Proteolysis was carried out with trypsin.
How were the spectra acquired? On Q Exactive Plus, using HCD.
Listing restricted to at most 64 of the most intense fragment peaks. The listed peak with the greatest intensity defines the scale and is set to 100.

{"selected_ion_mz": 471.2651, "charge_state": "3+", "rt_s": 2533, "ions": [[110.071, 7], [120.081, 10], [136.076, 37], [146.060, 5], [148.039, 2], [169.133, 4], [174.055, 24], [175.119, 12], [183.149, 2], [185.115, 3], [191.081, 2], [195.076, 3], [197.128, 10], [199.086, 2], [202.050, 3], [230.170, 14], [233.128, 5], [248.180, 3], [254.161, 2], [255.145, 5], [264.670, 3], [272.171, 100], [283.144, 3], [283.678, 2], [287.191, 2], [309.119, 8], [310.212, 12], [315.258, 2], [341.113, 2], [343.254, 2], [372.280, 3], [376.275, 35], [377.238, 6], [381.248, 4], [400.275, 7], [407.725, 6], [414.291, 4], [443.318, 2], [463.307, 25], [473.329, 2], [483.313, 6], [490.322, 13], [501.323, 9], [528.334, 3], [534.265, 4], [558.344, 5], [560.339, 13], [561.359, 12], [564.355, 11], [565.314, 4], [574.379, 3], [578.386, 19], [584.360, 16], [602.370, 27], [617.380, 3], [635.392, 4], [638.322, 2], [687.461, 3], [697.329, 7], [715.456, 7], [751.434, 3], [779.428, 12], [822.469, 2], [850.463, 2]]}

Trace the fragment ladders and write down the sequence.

The neutral mass of the precursor (m/z 471.2651, 3+) is 1410.773 Da.

y series, C-terminal end first, starting from the mass of water plus a proton (19.018):
y1 175.119: +156.101 = R
y2 272.171: +97.052 = P
y4 534.265: +262.094 = possibly D + F, or M + M
y5 697.329: +163.064 = Y
Last y ion to MH+: 714.45 = an unread stretch

The b-ion series, read from the N-terminus, with a start of 1.007 (one proton):
b1 287.191: +286.184 = G with the terminal +229.16
b2 400.275: +113.084 = L/I
b3 501.323: +101.048 = T
b4 602.370: +101.047 = T
b5 715.456: +113.086 = L/I

Together the steps give [+229.1629]-GLTTLY(262.094 Da)PR, with each open stretch written as its mass. I and L are not distinguished.

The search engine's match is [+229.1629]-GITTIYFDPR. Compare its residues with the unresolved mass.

Gap 262.094 -> FD (262.095)
The whole peptide comes to 1410.771 Da, against 1410.773 measured.

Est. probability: 99%
Peak identities: F immonium at 120.081 | Y immonium at 136.076 | y1 at 175.119 | cleaved tag at 230.170 | y2-H2O at 254.161 | y2-NH3 at 255.145 | y2 at 272.171 | b1 at 287.191 | a2 at 372.280 | b2 at 400.275 | a3 at 473.329 | b3-H2O at 483.313 | b3 at 501.323 | y4 at 534.265 | a4 at 574.379 | b4-H2O at 584.360 | b4 at 602.370 | a5 at 687.461 | y5 at 697.329 | b5 at 715.456